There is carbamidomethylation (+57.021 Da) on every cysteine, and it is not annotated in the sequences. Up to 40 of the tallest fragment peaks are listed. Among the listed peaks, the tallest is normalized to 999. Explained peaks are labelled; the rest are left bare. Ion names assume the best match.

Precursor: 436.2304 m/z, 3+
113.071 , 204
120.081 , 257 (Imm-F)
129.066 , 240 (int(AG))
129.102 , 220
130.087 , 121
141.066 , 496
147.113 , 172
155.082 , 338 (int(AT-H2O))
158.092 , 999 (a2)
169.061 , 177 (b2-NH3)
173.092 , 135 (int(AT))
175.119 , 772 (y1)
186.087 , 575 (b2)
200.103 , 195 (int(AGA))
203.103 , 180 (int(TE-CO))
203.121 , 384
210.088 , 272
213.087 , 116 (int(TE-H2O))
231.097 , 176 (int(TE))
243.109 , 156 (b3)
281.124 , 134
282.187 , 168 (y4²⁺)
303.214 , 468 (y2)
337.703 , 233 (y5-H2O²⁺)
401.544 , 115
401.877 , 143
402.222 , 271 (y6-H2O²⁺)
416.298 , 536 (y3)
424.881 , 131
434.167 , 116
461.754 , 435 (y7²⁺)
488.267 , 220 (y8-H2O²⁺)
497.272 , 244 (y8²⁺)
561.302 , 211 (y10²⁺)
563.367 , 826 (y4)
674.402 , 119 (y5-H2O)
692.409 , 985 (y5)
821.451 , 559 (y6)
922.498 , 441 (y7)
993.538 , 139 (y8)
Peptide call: NAGAATEEFIKR
ID confidence: very high
Modified residues: none
Formula: C56H91N17O19
Calculated monoisotopic mass: 1305.6677 Da
Error: +1.3 ppm
Explained intensity: 80%
Protein: Fructose-bisphosphate aldolase C (ALDOC, P09972)
Protein positions: 320-331
Species: Homo sapiens
Neutral mass: 1305.669 Da

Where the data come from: Organism: Homo sapiens. Fragmentation used: HCD.